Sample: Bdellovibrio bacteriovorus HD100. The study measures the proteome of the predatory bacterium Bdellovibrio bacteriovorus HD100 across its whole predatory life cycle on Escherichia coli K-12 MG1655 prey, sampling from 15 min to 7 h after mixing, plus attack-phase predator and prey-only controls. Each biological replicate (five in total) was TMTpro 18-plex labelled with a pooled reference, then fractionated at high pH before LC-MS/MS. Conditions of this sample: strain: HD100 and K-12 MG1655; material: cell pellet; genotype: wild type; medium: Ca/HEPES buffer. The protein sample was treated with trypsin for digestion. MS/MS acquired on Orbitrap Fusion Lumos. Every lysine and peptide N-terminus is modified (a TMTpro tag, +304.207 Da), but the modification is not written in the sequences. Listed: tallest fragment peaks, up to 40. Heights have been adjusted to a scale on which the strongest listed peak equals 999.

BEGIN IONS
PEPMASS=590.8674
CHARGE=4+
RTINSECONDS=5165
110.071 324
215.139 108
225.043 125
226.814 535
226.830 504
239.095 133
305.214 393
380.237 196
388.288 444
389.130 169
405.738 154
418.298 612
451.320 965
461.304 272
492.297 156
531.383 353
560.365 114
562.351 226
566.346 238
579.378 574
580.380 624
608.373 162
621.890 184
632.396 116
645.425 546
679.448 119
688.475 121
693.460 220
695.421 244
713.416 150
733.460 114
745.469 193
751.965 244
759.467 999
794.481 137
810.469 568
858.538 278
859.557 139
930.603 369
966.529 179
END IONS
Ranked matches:
1. IINNVIFKPFDK (confidence 99%)
Mods: only the fixed ones
Calculated monoisotopic mass: 2359.4449 Da
Mass error: -1.9 ppm
Matched intensity: 55%
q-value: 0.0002
Observed mass: 2359.440 Da
Order taken from the database: none
Labelled peaks: intact tag (305.214), y4^2+ (405.738), b1 (418.298), y1 (451.320), b2 (531.383), y2 (566.346), internal FK (580.380), y5^2+ (621.890), b3 (645.425), internal IFK (693.460), y6^2+ (695.421), y3 (713.416), y7^2+ (751.965), b4 (759.467), y4 (810.469), b5 (858.538)